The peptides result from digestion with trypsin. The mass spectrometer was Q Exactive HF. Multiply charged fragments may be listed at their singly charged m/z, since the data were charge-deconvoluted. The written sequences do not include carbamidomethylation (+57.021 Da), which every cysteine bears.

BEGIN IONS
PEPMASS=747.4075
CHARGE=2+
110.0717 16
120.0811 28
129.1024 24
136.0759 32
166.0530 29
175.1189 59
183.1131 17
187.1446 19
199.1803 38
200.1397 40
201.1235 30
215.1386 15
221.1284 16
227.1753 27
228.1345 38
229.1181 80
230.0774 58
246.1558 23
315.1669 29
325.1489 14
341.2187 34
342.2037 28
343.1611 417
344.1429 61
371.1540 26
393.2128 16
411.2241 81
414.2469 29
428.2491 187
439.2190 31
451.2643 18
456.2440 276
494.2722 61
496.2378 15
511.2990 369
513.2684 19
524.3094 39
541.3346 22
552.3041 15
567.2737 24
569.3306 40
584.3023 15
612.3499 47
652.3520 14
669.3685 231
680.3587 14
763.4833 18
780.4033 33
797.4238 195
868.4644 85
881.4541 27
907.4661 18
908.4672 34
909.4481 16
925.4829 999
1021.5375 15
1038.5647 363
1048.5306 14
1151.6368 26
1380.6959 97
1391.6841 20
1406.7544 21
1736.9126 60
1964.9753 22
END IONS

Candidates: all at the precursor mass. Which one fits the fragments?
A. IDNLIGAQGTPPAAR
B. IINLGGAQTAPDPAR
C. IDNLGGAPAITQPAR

Candidate A. For the b and y ions, the match counts are 14 for A, 5 for B and 9 for C.

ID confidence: 99%
Identified fragments: y1 175.1189 | int LI-28 199.1803 | int NL-28 200.1397 | a2 201.1235 | int LI 227.1753 | int NL 228.1345 | b2 229.1181 | int DN 230.0774 | y2 246.1558 | a3 315.1669 | b3-18 325.1489 | int NLI 341.2187 | b3 343.1611 | y4 414.2469 | a4 428.2491 | b4-17 439.2190 | b4 456.2440 | y5-17 494.2722 | y5 511.2990 | a5 541.3346 | b5-17 552.3041 | b5 569.3306 | y6 612.3499 | y7 669.3685 | b7-17 680.3587 | y8-17 780.4033 | y8 797.4238 | y9 868.4644 | y10-18 907.4661 | y10-17 908.4672 | y10 925.4829 | y11-17 1021.5375 | y11 1038.5647